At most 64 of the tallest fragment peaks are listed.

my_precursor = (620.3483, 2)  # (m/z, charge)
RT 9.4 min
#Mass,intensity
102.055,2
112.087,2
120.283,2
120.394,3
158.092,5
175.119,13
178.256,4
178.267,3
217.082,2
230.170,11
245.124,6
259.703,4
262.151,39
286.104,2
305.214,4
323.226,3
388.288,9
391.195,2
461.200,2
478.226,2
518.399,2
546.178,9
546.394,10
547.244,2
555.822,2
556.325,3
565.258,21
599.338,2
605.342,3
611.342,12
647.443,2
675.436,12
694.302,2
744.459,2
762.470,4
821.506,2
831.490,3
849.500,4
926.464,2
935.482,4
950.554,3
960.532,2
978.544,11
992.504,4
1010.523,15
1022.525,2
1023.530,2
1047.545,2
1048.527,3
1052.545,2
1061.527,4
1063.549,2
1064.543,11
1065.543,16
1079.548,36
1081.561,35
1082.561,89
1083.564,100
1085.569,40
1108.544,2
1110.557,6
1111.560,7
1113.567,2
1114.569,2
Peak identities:
102.055,imm. E
112.087,imm. R-NH3
158.092,y1-NH3
175.119,y1
245.124,y2-NH3
262.151,y2
305.214,whole tag
391.195,y3
461.200,y4-NH3
478.226,y4
518.399,a2
546.394,b2
547.244,y5-H2O
565.258,y5
611.342,precursor-H2O²⁺
647.443,a3
675.436,b3
694.302,y6
744.459,b4-H2O
762.470,b4
821.506,a5
831.490,b5-H2O
849.500,b5
950.554,a6
960.532,b6-H2O
978.544,b6
Shortlist:
1) [+304.2071]-KLESSESR, fairly confident, 85%
2) K[+304.2071]LESSESR, doubtful, 5%
Same sequence; the site is what is uncertain.
Mods: a TMTpro tag on the N-terminus; Chemical formula: C45[13C]7H91N13[15N]2O19; Theoretical neutral mass: 1238.6791 Da; Precursor error: +2.4 ppm; Organism: Mus musculus; Stretches of unproven order: K1-L2

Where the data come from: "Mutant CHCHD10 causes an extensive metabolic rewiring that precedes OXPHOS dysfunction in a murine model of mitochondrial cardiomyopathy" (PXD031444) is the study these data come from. The specimen is from Mus musculus. Sample conditions: material: heart. Enzyme used for proteolysis: trypsin. The peptide ions were fragmented by HCD; the mass spectrometer was Orbitrap Fusion Lumos.